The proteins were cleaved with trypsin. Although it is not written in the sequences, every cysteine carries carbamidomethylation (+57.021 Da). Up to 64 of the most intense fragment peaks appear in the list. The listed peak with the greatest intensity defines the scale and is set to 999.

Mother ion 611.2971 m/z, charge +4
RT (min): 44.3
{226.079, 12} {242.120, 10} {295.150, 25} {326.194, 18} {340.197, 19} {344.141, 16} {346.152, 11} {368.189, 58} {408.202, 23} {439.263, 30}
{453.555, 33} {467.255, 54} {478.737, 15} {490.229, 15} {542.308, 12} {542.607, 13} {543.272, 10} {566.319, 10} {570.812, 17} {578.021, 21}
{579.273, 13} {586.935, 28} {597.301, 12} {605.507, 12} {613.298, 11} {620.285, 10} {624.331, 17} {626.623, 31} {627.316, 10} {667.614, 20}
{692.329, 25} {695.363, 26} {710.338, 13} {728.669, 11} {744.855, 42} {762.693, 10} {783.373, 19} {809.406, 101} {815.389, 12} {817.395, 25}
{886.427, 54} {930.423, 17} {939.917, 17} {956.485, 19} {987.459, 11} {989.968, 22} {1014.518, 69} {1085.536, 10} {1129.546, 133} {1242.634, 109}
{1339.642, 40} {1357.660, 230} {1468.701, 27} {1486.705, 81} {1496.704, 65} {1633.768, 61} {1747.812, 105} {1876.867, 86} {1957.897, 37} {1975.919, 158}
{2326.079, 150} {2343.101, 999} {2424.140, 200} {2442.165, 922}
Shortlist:
* VPGNVVENFEDIDKAPEERER	0.99
Theoretical neutral mass: 2441.1823 Da | Mass error: -9.4 ppm | Share of listed intensity explained: 84% | Backbone bonds with an ion: 14 of 20 | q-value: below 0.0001 | Order not fixed by the main ion series: P2-N4, P16-E17, E18-R21
Fragment assignments: 2343.10 is y_20 | 2442.17 is p | 1357.66 is y_11 | 1975.92 is y_16 | 2326.08 is y_20-NH3 | 1129.55 is y_9 | 1242.63 is y_10 | 1747.81 is y_14 | 809.41 is b_8 | 1876.87 is y_15 | 1486.71 is y_12 | 1014.52 is y_8 | 1633.77 is y_13 | 368.19 is b_4 | 886.43 is y_7 | 467.26 is b_5 | 1339.64 is y_11-H2O | 1957.90 is y_16-H2O | 439.26 is a_5 | 1468.70 is y_12-H2O | 695.36 is b_7 | 295.15 is y_4++ | 817.40 is y_13++ | 692.33 is y_17+++ | 408.20 is y_6++ | 340.20 is a_4 | 956.49 is b_9 | 930.42 is y_15-NH3++ | 344.14 is DID internal | 490.23 is VENF internal | 815.39 is y_6 | 613.30 is y_10-NH3++ | 566.32 is b_6 | 1085.54 is b_10